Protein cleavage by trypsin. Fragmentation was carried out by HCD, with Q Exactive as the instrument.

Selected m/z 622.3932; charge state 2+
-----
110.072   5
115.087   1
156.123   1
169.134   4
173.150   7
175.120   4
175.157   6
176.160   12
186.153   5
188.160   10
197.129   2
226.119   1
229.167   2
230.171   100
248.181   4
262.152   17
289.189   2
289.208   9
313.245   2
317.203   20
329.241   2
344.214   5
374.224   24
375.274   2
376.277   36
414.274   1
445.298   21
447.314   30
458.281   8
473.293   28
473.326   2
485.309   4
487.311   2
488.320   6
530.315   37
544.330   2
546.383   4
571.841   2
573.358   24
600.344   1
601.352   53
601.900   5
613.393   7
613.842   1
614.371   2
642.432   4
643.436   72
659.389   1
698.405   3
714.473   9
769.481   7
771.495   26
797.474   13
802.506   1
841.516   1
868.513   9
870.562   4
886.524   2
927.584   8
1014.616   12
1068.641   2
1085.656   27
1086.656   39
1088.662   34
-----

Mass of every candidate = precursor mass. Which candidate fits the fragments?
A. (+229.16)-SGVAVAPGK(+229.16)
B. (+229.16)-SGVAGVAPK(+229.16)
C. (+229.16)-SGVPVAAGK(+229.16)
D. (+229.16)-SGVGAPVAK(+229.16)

Chosen: D ((+229.16)-SGVGAPVAK(+229.16)). Matched fragment ions of the b and y series: 9 for A, 12 for B, 8 for C and 16 for D.

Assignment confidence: confident, 99%
Fragment assignments: 169.13 = int. PV-CO, 197.13 = int. PV, 226.12 = int. GAP, 230.17 = intact tag, 289.21 = a1, 317.20 = b1, 374.22 = b2, 376.28 = y1, 445.30 = a3, 447.31 = y2, 473.29 = b3, 530.32 = b4, 546.38 = y3, 573.36 = a5, 601.35 = b5, 613.39 = prec-H2O²⁺, 643.44 = y4, 698.41 = b6, 714.47 = y5, 769.48 = a7, 771.50 = y6, 797.47 = b7, 868.51 = b8, 870.56 = y7, 927.58 = y8